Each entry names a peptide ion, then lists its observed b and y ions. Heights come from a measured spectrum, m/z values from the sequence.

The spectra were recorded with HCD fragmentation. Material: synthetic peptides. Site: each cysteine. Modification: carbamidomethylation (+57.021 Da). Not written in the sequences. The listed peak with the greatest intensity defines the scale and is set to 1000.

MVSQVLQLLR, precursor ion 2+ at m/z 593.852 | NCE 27
175.12:90 "y1";231.12:330 "b2";288.20:80 "y2";318.15:60 "b3";401.29:80 "y3";446.21:80 "b4";
478.80:100 "y8^2";528.33:20 "y9^2";529.35:180 "y4";545.28:70 "b5";642.43:480 "y5";658.36:20 "b6";
741.50:370 "y6";786.42:20 "b7";869.56:150 "y7";956.59:1000 "y8";1055.66:80 "y9"

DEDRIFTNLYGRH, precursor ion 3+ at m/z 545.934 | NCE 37
156.08:330 "y1";185.10:20 "y3^2";245.08:100 "b2";258.61:30 "b4^2";266.63:120 "y4^2";312.18:20 "y2";
323.18:30 "y5^2";360.10:10 "b3";369.20:690 "y3";430.72:10 "y7^2";439.21:20 "b7^2";516.20:310 "b4";
532.26:1000 "y4";552.77:20 "b9^2";629.29:330 "b5";638.85:20 "y10^2";645.35:250 "y5";696.36:60 "y11^2";
759.39:160 "y6";776.36:240 "b6";860.44:110 "y7";877.41:120 "b7";991.45:360 "b8";1104.53:40 "b9"

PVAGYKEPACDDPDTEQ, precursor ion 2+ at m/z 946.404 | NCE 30
147.08:860 "y1";197.13:410 "b2";268.17:160 "b3";276.12:150 "y2";325.19:190 "b4";377.17:410 "y3";
488.25:180 "b5";589.25:510 "y5";616.35:140 "b6";652.28:160 "b12^2";745.39:560 "b7";758.32:220 "b14^2";
808.85:190 "b15^2";873.37:230 "b16^2";913.48:190 "b9";1147.42:170 "y10";1188.54:130 "b11";1303.56:1000 "b12"

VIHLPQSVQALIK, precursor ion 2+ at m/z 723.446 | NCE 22
350.22:364 "b3";463.30:636 "b4";617.37:636 "y11^2";983.59:1000 "y9";1096.67:182 "y10"

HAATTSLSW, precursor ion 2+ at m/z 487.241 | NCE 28
205.10:950 "y1";209.10:130 "b2";280.14:60 "b3";292.13:1000 "y2";341.68:10 "b7^2";381.19:50 "b4";
385.20:110 "b8^2";405.21:10 "y3";482.24:70 "b5";569.27:280 "b6";682.35:340 "b7";769.38:420 "b8"

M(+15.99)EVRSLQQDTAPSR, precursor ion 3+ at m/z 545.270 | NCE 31
175.12:190 "y1";180.11:90 "y3^2";215.62:40 "y4^2";262.15:40 "y2";277.09:160 "b2";310.15:80 "b5^2";
359.20:880 "y3";366.69:40 "b6^2";376.15:60 "b3";387.69:30 "y7^2";430.24:570 "y4";430.72:250 "b7^2";
494.75:80 "b8^2";531.29:1000 "y5";552.26:90 "b9^2";602.78:40 "b10^2";619.29:110 "b5";629.83:250 "y11^2";
646.32:900 "y6";679.36:490 "y12^2";730.35:30 "b13^2";732.37:520 "b6";743.88:230 "y13^2";774.37:670 "y7";
860.43:430 "b7";902.43:90 "y8"

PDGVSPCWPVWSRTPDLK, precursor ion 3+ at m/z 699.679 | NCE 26
147.11:130 "y1";213.09:270 "b2";260.20:750 "y2";270.11:260 "b3";369.18:300 "b4";456.21:220 "b5";
472.28:40 "y4";501.77:30 "y8^2";553.26:20 "b6";573.32:20 "y5";599.83:160 "y10^2";692.87:70 "y11^2";
713.29:80 "b7";729.43:20 "y6";762.86:10 "b13^2";772.89:70 "y12^2";813.38:30 "b14^2";816.46:70 "y7";
821.41:810 "y13^2";864.93:1000 "y14^2";899.37:90 "b8";914.46:70 "y15^2";919.42:510 "b16^2";942.97:450 "y16^2";
975.96:30 "b17^2";1000.49:390 "y17^2";1002.54:120 "y8";1095.49:20 "b10";1101.61:40 "y9";1198.66:230 "y10";
1384.74:20 "y11";1625.75:20 "b14"

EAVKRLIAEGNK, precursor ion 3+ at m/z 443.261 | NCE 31
147.11:952 "y1";201.09:428 "b2";261.16:143 "y2";318.18:381 "y3";428.25:95 "b4";447.22:238 "y4";
450.77:333 "y8^2";505.80:95 "b9^2";514.81:857 "y9^2";518.26:667 "y5";534.31:190 "b10^2";564.35:1000 "y10^2";
591.34:333 "b11^2";599.87:381 "y11^2";631.34:143 "y6";810.52:48 "b7"

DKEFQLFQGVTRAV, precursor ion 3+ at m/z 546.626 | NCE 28
118.09:50 "y1";244.13:40 "b2";273.17:20 "y5^2";301.68:10 "y6^2";324.65:60 "b5^2";345.22:50 "y3";
365.71:90 "y7^2";373.17:30 "b3";381.20:70 "b6^2";439.25:60 "y8^2";446.27:270 "y4";454.73:40 "b7^2";
495.79:10 "y9^2";518.76:20 "b8^2";520.24:50 "b4";545.34:110 "y5";559.82:30 "y10^2";602.36:1000 "y6";
648.30:200 "b5";725.38:20 "b12^2";730.42:530 "y7";760.90:20 "b13^2";761.38:470 "b6";877.49:100 "y8";
908.45:150 "b7";990.57:20 "y9";1036.51:20 "b8";1093.53:30 "b9"

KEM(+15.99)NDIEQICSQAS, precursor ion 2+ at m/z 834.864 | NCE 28
305.15:130 "y3";392.18:190 "y4";502.72:280 "b8^2";552.21:180 "y5";559.26:270 "b9^2";634.25:130 "b5";
639.28:110 "b10^2";665.29:110 "y6";747.33:520 "b6";782.34:720 "b13^2";876.38:450 "b7";1004.44:620 "b8";
1117.52:1000 "b9";1277.55:160 "b10"

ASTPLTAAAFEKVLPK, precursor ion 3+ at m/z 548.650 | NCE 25
159.08:46 "b2";244.17:77 "y2";537.32:62 "y10^2";587.85:185 "y11^2";644.39:154 "y12^2";692.91:1000 "y13^2";
743.44:215 "y14^2";786.95:46 "y15^2";860.52:15 "y7";931.56:15 "y8"

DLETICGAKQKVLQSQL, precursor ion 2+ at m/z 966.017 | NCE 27
229.12:518 "b2";260.16:400 "y2";347.19:529 "y3";358.16:553 "b3";459.21:1000 "b4";475.25:424 "y4";
680.37:306 "y12^2";728.90:282 "b13^2";787.44:518 "y14^2";815.50:306 "y7";836.44:212 "b15^2";900.47:765 "b16^2";
1071.65:424 "y9";1199.71:529 "y11";1359.74:482 "y12";1456.78:412 "b13"

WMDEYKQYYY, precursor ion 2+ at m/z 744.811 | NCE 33
182.08:970 "y1";318.13:340 "b2";345.14:1000 "y2";427.18:40 "b6^2";433.15:290 "b3";562.20:230 "b4";
636.27:110 "y4";725.26:210 "b5";764.36:430 "y5";853.35:220 "b6";927.42:240 "y6";981.41:520 "b7";
1056.47:80 "y7";1144.48:360 "b8";1171.49:240 "y8";1302.53:60 "y9"

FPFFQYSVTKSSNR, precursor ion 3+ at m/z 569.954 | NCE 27
175.12:12 "y1";245.13:169 "b2";296.16:24 "y5^2";346.69:48 "y6^2";376.19:24 "y3";392.20:48 "b3";
396.22:12 "y7^2";439.74:24 "y8^2";463.23:157 "y4";521.27:1000 "y9^2";539.27:12 "b4";585.30:157 "y10^2";
591.32:72 "y5";658.83:422 "y11^2";667.32:24 "b5";692.37:120 "y6";732.37:686 "y12^2";780.89:277 "y13^2";
791.44:36 "y7";830.39:24 "b6";878.47:48 "y8";917.42:12 "b7";1041.53:36 "y9";1169.59:12 "y10"